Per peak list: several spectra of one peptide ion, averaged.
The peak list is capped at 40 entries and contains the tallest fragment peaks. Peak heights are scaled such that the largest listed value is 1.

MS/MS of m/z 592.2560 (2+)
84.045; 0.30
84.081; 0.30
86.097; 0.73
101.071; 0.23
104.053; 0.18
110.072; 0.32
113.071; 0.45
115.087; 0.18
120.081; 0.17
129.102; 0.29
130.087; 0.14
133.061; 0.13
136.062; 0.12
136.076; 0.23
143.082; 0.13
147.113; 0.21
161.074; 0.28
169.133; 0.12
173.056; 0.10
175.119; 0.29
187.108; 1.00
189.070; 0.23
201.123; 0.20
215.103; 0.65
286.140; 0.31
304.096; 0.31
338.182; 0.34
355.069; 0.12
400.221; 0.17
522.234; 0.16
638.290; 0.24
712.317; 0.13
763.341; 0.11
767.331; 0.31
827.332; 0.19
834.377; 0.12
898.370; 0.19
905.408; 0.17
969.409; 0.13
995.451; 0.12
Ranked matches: {"DVAADW[+3.9949]AM[+15.9949]ER": "99%"}
Modifications: oxidation to kynurenine on W6 and oxidation on M8
Elemental formula: C48H74N14O19S
Calculated monoisotopic mass: 1182.4975 Da
Backbone bonds with an ion: 5 of 9
Residues the ladder does not order: D1-V2, D5-W6, A7-E9
Peaks accounted for:
a2	187.108
b2	215.103
b3	286.140
immonium E-H2O	84.045
y1	175.119
y7	898.370
y6	827.332
immonium M	104.053
y8-CH4SO	905.408
y4	522.234
y8	969.409
y7-CH4SO	834.377
y6-CH4SO	763.341

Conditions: The biological source of the sample is Escherichia coli. Acquired with HCD fragmentation.